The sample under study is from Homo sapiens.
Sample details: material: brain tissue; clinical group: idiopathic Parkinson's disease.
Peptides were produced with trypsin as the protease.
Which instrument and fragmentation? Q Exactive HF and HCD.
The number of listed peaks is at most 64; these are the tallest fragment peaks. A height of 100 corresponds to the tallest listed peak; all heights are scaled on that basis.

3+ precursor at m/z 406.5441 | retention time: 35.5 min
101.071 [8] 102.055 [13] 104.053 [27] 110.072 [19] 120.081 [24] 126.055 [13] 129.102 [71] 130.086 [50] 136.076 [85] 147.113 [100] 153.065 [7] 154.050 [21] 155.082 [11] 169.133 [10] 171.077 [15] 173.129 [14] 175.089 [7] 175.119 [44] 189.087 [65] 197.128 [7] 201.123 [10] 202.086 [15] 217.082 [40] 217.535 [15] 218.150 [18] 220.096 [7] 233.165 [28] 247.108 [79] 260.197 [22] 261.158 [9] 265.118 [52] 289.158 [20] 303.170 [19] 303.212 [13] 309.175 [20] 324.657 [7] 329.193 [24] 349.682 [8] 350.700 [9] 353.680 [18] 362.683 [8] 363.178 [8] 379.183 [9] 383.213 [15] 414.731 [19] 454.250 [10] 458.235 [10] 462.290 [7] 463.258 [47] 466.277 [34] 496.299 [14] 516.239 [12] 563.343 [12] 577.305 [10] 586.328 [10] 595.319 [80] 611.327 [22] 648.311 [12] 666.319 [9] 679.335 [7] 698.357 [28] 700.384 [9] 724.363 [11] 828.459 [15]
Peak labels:
147.113: y1
260.197: y2
462.290: y4
563.343: y5
350.700: y6 2+
828.459: y8
414.731: y8 2+
463.258: y9 2+
309.175: y9 3+
129.102: y1-H2O
130.086: y1-NH3
454.250: y9-H2O 2+
102.055: a1
265.118: a2
363.178: internal-PGAH
110.072: H immonium
136.076: Y immonium
Leading candidate: EYPGAHTTTIK
Estimated probability: 99%
Next best: none in contention
Mods: none
Formula: C54H84N14O18
Calculated monoisotopic mass: 1216.6088 Da
Intensity explained: 38%
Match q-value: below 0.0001
From protein: Glutamate receptor 2 (GRIA2, P42262)
Taxon: Homo sapiens
Neutral mass: 1216.610 Da
Order not fixed by the main ion series: E1-Y2, G4-A5